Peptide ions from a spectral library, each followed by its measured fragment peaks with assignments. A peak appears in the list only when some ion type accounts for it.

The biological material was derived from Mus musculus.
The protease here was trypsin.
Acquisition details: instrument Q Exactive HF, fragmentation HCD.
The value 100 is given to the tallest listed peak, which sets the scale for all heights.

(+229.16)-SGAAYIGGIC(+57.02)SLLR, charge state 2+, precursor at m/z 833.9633
133.04 20 immonium C(cam)
136.08 17 immonium Y
158.09 16 y1-NH3
175.12 100 y1
201.12 6 internal SL
228.13 9 internal IGG
230.06 5 internal C(+57.02)S-H2O
230.17 96 intact tag
248.07 10 internal C(+57.02)S
271.18 23 y2-NH3
288.20 13 y2
289.21 24 a1
317.20 27 b1
343.14 20 internal IC(+57.02)S-H2O
346.23 8 a2
361.15 18 internal IC(+57.02)S
374.22 34 b2
384.26 7 y3-NH3
388.16 8 internal GGIC(+57.02)
401.29 8 y3
417.27 35 a3
445.26 58 b3
488.30 17 a4
488.32 12 y4
516.30 78 b4
631.32 6 y5-NH3
651.37 26 a5
679.36 89 b5
764.45 7 a6
792.45 31 b6
818.46 7 y7
849.47 20 b7
875.48 33 y8
906.49 64 b8
988.56 20 y9
991.58 8 a9
1019.57 18 b9
1151.62 17 y10
1179.60 6 b10
1222.66 15 y11
1266.63 5 b11
1293.70 6 y12
1350.72 18 y13
Probability correct: 99%

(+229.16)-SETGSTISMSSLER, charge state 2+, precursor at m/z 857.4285
157.11 5 y1-H2O
158.09 24 y1-NH3
175.12 93 y1
230.17 100 intact tag
287.13 5 y2-NH3
288.10 5 internal SMS-H2O
289.21 25 a1
304.16 10 y2
306.11 5 internal SMS
317.20 44 b1
418.25 16 a2
446.24 28 b2
504.28 3 y4
547.29 6 b3
591.31 4 y5
604.31 4 b4
663.35 12 a5
691.34 12 b5
722.35 4 y6
764.40 4 a6
774.38 11 b6-H2O
792.39 20 b6
809.38 4 y7
905.48 14 b7
922.47 6 y8
974.50 14 b8-H2O
992.51 11 b8
1167.57 5 y11
1268.62 4 y12
Probability correct: 99%